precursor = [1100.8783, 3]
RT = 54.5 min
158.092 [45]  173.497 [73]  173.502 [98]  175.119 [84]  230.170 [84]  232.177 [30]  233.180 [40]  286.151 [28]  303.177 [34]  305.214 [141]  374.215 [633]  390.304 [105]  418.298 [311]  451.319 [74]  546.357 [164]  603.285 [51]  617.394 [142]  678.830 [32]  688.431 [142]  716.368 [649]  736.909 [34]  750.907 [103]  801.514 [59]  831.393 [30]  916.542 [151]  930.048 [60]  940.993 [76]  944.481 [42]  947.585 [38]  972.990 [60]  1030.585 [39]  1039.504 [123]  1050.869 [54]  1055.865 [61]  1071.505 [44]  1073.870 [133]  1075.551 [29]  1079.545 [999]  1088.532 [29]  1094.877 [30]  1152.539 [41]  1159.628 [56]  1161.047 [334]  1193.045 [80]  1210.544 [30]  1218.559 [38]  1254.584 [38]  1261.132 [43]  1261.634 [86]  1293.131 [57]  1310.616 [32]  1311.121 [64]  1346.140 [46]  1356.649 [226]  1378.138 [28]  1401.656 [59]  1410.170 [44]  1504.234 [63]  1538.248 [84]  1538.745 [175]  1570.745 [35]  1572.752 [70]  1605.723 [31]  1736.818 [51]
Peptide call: (tmtpro)-LQAALDNEAGGRPAM(ox)EPGNGSLDLGGDAAGR
Match probability: 99%
Mass error: +0.2 ppm | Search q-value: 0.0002 | Source protein: Heterogeneous nuclear ribonucleoprotein U (Hnrnpu, Q6IMY8) | Species: Rattus norvegicus | Precursor neutral mass: 3299.613 Da | Residues the ladder does not order: A9-R12, P13-E16, P17-N19, G20-S21, G25-D27, A29-G30
Interpreted peaks:
158.092  y1-NH3+
175.119  y1+
286.151  y3-NH3+
303.177  y3+
305.214  whole tag
374.215  y4+
390.304  a1+
418.298  b1+
546.357  b2+
603.285  y7+
617.394  b3+
678.830  y15++
688.431  b4+
716.368  y8+
750.907  b12++
801.514  b5+
831.393  y9+
916.542  b6+
944.481  y10+
972.990  b16++
1030.585  b7+
1039.504  y23-CH4SO++
1071.505  y23++
1079.545  prec-CH4SO+++
1088.532  y12+
1094.877  prec-H2O+++
1159.628  b8+
1161.047  y25-CH4SO++
1193.045  y25++
1293.131  b23++
1346.140  y29-CH4SO++
1356.649  y15+
1378.138  y29++
1736.818  y19-CH4SO+

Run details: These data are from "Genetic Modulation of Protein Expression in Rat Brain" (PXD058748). Taxonomy: Rattus norvegicus. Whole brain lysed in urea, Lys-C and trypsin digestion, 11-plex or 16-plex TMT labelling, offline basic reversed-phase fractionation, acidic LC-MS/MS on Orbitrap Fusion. Experimental condition: material: whole brain. Proteins were subjected to digestion with trypsin. Data were collected with HCD fragmentation on Orbitrap Fusion.